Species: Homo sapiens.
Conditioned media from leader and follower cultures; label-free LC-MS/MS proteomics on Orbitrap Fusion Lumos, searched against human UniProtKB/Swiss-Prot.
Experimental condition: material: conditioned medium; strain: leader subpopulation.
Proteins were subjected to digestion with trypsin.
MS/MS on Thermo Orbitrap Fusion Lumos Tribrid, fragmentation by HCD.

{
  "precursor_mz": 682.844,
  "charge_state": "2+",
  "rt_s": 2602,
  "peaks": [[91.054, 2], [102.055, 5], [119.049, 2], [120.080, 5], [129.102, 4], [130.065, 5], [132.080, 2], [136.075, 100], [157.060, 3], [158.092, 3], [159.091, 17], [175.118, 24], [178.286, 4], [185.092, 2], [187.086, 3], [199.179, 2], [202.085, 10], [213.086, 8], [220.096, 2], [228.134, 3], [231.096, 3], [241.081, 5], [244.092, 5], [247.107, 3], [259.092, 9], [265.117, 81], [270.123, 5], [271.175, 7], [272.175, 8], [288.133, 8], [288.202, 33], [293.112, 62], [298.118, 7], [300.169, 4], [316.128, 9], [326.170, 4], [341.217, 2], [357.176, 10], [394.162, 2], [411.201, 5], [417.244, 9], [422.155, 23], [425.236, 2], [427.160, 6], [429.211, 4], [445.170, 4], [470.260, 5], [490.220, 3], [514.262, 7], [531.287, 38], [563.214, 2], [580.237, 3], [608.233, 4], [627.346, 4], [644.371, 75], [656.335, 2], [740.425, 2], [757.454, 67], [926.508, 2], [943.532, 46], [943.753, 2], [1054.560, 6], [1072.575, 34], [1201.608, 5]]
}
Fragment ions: 175.12 [y1], 288.20 [y2], 417.24 [y3], 531.29 [y4], 644.37 [y5], 757.45 [y6], 943.53 [y7], 1072.58 [y8], 1201.61 [y9], 293.11 [b2], 422.16 [b3], 608.23 [b4], 158.09 [y1-NH3], 271.18 [y2-NH3], 514.26 [y4-NH3], 627.35 [y5-NH3], 740.43 [y6-NH3], 926.51 [y7-NH3], 1054.56 [y8-H2O], 265.12 [a2], 394.16 [a3], 580.24 [a4], 228.13 [int(LN)], 231.10 [int(EE-CO)], 241.08 [int(EE-H2O)], 244.09 [int(NE)], 259.09 [int(EE)], 272.18 [int(WL-CO)], 288.13 [int(EW-CO)], 298.12 [int(EW-H2O)], 300.17 [int(WL)], 316.13 [int(EW)], 341.22 [int(LLN)], 357.18 [int(LNE)], 411.20 [int(EWL-H2O)], 427.16 [int(EEW-H2O)], 429.21 [int(EWL)], 445.17 [int(EEW)], 470.26 [int(LLNE)], 102.06 [immonium E], 136.08 [immonium Y], 159.09 [immonium W]
Sequences that fit:
1. YEEWLLNEIR: 0.99
Elemental formula: C63H93N15O19
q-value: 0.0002
Measured neutral mass: 1363.673 Da
Termini: one end was not made by the enzyme